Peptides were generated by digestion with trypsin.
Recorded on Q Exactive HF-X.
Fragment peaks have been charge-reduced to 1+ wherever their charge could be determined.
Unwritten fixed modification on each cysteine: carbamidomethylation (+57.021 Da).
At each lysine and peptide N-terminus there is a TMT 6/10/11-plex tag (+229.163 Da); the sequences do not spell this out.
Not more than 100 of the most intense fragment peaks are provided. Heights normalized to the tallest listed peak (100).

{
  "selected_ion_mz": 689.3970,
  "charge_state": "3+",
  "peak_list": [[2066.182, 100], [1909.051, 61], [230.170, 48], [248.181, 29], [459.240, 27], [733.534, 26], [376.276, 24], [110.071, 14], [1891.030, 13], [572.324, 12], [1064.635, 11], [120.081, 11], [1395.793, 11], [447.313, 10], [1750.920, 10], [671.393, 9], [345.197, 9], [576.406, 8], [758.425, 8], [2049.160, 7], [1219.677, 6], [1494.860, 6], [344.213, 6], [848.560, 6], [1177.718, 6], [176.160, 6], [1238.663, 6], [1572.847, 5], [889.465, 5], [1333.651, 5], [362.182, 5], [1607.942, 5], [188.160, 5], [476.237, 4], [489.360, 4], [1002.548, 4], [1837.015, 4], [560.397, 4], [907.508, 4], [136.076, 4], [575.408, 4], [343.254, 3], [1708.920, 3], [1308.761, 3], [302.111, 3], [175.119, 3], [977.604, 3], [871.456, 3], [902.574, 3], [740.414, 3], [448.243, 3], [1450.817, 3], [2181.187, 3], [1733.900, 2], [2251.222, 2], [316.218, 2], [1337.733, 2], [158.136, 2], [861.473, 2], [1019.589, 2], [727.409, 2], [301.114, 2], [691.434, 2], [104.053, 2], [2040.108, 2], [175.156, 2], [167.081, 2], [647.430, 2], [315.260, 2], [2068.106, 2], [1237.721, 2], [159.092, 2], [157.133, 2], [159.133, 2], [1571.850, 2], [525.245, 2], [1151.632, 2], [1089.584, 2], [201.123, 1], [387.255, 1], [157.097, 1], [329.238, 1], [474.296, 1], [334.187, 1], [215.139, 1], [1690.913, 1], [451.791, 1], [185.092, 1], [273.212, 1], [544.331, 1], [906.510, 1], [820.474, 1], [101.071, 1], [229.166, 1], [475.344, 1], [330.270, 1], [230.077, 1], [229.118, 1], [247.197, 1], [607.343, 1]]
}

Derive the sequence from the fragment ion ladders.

Converting the precursor at m/z 689.3970 (3+) to neutral mass gives 2065.169 Da.

Stepping through the y ions from the C-terminus, beginning from water plus a proton (19.018):
y1 376.276: +357.258 = K(+229.16)
y2 733.534: +357.258 = K(+229.16)
y3 848.560: +115.026 = D
y4 977.604: +129.044 = E
y5 1064.635: +87.031 = S
y6 1177.718: +113.083 = L/I
y7 1308.761: +131.043 = M
y8 1395.793: +87.032 = S
y9 1494.860: +99.067 = V
y10 1607.942: +113.082 = L/I
Mass difference, last y ion to MH+: 458.23 = a gap consistent with D + N, after taking off the terminal +229.16

Reading the b ions from the N-terminus, with a proton (1.007) as the start:
b1 344.213: +343.206 = N with the terminal +229.16
b2 459.240: +115.027 = D
b3 572.324: +113.084 = L/I
b4 671.393: +99.069 = V
b5 758.425: +87.032 = S
b6 889.465: +131.040 = M
b7 1002.548: +113.083 = L/I
b8 1089.584: +87.036 = S
b10 1333.651: +244.067 = a gap consistent with D + E
b11 1690.913: +357.262 = K(+229.16)
The last b ion falls 357.25 short of MH+ minus water, which corresponds to K(+229.16)

The sequence assigned to this spectrum is NDIVSMISEDKK, and its computed mass is 2065.170 Da. Caveat: nothing in these steps tells L from I.

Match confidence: near certain, 99%
Fragment ions:
2066.182  p+
230.170  whole tag
459.240  b2+
733.534  y2+
376.276  y1+
572.324  b3+
1064.635  y5+
1395.793  y8+
671.393  b4+
758.425  b5+
1494.860  y9+
344.213  b1+
848.560  y3+
1177.718  y6+
889.465  b6+
1333.651  b10+
1607.942  y10+
1002.548  b7+
1308.761  y7+
977.604  y4+
871.456  b6-H2O+
740.414  b5-H2O+
316.218  a1+
861.473  a6+
104.053  imm. M
1089.584  b8+
1690.913  b11+
544.331  a3+